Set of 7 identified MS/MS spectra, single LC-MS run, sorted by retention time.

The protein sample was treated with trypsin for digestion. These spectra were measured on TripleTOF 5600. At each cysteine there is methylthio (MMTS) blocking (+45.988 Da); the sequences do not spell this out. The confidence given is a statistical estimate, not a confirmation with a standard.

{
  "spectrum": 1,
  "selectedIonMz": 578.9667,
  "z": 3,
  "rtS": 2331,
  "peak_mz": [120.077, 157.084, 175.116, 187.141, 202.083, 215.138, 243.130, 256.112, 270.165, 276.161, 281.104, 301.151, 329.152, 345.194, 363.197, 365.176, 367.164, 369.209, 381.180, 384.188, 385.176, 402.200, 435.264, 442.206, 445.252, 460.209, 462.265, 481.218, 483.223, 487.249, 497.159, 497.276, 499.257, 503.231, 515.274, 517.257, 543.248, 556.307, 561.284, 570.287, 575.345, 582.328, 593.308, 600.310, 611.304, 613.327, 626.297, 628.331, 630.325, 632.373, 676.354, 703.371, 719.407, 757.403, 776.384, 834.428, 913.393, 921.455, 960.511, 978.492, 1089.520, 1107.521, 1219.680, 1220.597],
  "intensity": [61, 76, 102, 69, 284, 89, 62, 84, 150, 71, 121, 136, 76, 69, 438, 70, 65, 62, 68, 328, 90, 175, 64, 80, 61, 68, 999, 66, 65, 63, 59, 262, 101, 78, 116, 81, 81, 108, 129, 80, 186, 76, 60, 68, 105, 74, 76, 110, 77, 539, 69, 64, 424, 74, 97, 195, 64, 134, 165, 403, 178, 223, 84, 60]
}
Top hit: SNVTIIEGSDSGIVSTR
Assignment confidence: firm, 99%
Alternative assignments: none in contention
Chemical formula: C71H123N21O29
Cleavages seen: 15 of 16
Precursor neutral mass: 1733.878 Da
Peak assignments:
175.116  y1
187.141  int. TI-CO
202.083  b2
215.138  int. TI
276.161  y2
301.151  b3
345.194  y3-H2O
363.197  y3
384.188  b4-H2O
385.176  b4-NH3
402.200  b4
462.265  y4
497.276  b5-H2O
515.274  b5
575.345  y5
632.373  y6
719.407  y7
757.403  b7
834.428  y8
921.455  y9
978.492  y10
1089.520  y11-H2O
1107.521  y11
1220.597  y12

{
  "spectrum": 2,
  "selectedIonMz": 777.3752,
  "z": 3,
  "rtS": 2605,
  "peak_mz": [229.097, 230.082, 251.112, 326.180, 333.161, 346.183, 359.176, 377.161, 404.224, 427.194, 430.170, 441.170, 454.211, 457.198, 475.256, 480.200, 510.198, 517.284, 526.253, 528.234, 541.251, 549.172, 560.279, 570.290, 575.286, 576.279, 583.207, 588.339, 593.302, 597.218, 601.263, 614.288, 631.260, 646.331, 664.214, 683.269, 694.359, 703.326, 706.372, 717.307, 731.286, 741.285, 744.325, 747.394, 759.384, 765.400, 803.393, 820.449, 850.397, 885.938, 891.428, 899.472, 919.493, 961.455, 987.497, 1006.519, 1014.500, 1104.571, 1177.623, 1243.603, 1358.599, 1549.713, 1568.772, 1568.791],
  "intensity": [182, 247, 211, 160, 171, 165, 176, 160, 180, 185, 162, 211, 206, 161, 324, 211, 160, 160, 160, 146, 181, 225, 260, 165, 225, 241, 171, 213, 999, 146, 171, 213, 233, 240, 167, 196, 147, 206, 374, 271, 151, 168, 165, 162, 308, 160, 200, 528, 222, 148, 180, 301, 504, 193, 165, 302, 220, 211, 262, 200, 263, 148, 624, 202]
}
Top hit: FANNLAMPLDTQDSSHIAAASR
Assignment confidence: good, 90%
Alternative assignments: none in contention
Chemical formula: C98H156N30O34S
Cleavages seen: 10 of 21
Precursor neutral mass: 2329.104 Da
Peak assignments:
333.161  b3
404.224  y4
430.170  b4-NH3
475.256  y5
560.279  b5
588.339  y6
614.288  b6-NH3
850.397  y16^2
885.938  y17^2
899.472  y9
1014.500  y10
1243.603  y12
1568.772  y15

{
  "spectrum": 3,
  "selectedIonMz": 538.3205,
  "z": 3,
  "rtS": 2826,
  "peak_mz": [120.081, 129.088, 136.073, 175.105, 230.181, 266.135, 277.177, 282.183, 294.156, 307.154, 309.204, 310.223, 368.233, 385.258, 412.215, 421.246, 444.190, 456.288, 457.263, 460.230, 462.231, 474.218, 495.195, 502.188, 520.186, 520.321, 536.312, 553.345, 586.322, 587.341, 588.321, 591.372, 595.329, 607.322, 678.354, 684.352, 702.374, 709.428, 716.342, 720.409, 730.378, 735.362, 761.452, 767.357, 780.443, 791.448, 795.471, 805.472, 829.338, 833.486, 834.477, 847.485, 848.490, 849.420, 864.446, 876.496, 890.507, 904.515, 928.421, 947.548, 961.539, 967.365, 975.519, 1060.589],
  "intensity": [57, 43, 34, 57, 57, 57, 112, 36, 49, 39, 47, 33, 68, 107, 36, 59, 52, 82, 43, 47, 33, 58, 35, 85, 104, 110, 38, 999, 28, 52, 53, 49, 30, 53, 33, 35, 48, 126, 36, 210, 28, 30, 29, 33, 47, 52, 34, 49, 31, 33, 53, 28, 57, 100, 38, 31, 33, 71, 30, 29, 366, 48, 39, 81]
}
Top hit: LLGHVAEIAGVPAPIR
Assignment confidence: firm, 99%
Alternative assignments: none in contention
Chemical formula: C74H125N21O19
Cleavages seen: 9 of 15
Precursor neutral mass: 1611.940 Da
Peak assignments:
277.177  y5^2
282.183  int. API
294.156  int. GHV
368.233  y3-NH3
385.258  y3
456.288  y4
520.321  b5
536.312  y5-NH3
553.345  y5
591.372  b6
709.428  y7
720.409  b7
833.486  b8
904.515  b9
961.539  b10

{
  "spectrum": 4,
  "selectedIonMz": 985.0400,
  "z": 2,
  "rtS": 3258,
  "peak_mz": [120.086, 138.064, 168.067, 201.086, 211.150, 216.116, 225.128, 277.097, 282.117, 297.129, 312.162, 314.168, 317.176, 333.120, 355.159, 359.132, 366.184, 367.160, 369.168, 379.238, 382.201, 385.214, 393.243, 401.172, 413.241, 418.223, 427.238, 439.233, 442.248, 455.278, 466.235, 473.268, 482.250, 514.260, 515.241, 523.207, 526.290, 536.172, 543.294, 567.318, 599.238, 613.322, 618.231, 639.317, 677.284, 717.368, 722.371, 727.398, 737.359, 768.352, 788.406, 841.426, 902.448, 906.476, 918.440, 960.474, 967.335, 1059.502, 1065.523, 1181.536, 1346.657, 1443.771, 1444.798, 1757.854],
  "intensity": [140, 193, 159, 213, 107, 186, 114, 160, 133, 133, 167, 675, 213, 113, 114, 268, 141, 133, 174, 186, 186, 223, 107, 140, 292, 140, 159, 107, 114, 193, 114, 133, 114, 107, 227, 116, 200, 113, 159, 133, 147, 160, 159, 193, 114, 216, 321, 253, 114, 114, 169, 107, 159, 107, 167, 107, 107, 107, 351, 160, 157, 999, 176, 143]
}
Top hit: AELVLPPALYNAPSDTGLK
Assignment confidence: good, 90%
Alternative assignments: none in contention
Chemical formula: C90H145N21O28
Cleavages seen: 8 of 18
Precursor neutral mass: 1968.065 Da
Peak assignments:
201.086  b2
314.168  b3
413.241  b4
717.368  y7
722.371  y14^2
788.406  y8
902.448  y9
1065.523  y10

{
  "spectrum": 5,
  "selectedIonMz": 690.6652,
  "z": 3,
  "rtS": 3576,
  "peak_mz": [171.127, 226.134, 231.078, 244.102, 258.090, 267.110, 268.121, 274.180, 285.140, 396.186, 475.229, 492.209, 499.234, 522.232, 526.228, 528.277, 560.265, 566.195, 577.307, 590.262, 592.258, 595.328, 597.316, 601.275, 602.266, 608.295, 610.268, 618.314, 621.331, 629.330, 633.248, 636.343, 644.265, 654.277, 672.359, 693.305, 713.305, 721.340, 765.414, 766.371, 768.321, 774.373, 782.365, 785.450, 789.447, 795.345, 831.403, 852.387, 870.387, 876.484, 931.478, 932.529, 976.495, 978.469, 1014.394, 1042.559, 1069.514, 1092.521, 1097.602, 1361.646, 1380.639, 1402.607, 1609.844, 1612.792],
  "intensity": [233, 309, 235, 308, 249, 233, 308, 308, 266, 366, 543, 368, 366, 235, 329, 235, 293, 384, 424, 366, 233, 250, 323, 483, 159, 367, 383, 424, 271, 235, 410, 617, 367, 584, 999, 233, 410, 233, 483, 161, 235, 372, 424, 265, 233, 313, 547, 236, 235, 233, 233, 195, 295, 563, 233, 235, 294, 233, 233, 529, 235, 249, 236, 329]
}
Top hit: GWDVPLYFNFGNNTQAAR
Assignment confidence: good, 90%
Alternative assignments: none in contention
Chemical formula: C95H132N26O27
Cleavages seen: 5 of 17
Precursor neutral mass: 2068.974 Da
Peak assignments:
693.305  y12-NH3^2
774.373  y7
831.403  b7
978.469  b8
1092.521  b9
1612.792  y14

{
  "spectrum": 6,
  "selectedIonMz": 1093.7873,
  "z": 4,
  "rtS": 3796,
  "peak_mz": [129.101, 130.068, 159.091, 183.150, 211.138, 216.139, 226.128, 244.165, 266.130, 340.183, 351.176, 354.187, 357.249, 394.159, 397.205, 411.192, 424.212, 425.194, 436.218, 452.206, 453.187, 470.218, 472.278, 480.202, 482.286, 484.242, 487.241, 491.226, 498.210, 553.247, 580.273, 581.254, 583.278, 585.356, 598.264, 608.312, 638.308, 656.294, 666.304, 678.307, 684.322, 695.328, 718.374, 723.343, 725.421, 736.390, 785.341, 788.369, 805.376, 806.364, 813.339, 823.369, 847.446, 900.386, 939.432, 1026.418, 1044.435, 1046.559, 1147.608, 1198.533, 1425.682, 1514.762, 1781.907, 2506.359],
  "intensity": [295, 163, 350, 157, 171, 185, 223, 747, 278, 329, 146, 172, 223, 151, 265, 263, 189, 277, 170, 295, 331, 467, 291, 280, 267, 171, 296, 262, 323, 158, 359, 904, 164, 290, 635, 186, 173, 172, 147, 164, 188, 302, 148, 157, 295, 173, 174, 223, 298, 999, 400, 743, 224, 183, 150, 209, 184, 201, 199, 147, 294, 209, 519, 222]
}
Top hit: QGFHQPQPPSESWESGSPLEGLSKPGIGFYTAQFDLDLPK
Assignment confidence: good, 90%
Alternative assignments: none in contention
Chemical formula: C200H291N49O62
Cleavages seen: 14 of 39
Precursor neutral mass: 4371.120 Da
Peak assignments:
129.101  y1-H2O
159.091  imm. W
244.165  y2
357.249  y3
452.206  b4-H2O
453.187  b4-NH3
470.218  b4
472.278  y4
580.273  b5-H2O
581.254  b5-NH3
585.356  y5
598.264  b5
678.307  b6-NH3
695.328  b6
805.376  b7-H2O
806.364  b7-NH3
823.369  b7
847.446  y7
1046.559  y9
1147.608  y10
1514.762  y13
1781.907  y16
2506.359  y23

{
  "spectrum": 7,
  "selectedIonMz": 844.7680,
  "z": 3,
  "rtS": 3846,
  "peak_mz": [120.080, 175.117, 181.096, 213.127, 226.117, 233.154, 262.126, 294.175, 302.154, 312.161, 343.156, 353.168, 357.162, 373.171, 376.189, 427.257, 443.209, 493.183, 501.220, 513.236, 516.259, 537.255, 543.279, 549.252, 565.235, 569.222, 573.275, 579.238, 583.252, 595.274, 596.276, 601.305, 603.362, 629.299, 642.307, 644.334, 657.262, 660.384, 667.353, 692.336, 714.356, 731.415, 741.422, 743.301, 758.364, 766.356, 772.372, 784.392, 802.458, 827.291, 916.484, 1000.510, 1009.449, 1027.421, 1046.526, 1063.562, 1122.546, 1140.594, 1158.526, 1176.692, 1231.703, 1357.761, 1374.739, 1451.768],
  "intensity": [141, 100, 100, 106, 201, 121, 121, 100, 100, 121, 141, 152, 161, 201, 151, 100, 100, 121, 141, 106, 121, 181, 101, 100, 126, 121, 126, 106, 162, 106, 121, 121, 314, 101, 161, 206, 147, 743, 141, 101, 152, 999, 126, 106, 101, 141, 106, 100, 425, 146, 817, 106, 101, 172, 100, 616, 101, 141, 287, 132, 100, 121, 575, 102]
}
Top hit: LSTSLNDAPQMPTLFNAAGPFAIR
Assignment confidence: good, 90%
Alternative assignments: none in contention
Chemical formula: C113H178N30O34S
Cleavages seen: 8 of 23
Precursor neutral mass: 2531.282 Da
Peak assignments:
120.080  imm. F
175.117  y1
226.117  int. PQ
343.156  int. LND
603.362  y5
644.334  int. PTLFNA
660.384  y6
731.415  y7
784.392  b8-H2O
802.458  y8
916.484  y9
1046.526  y10-NH3
1063.562  y10
1158.526  b11
1374.739  y13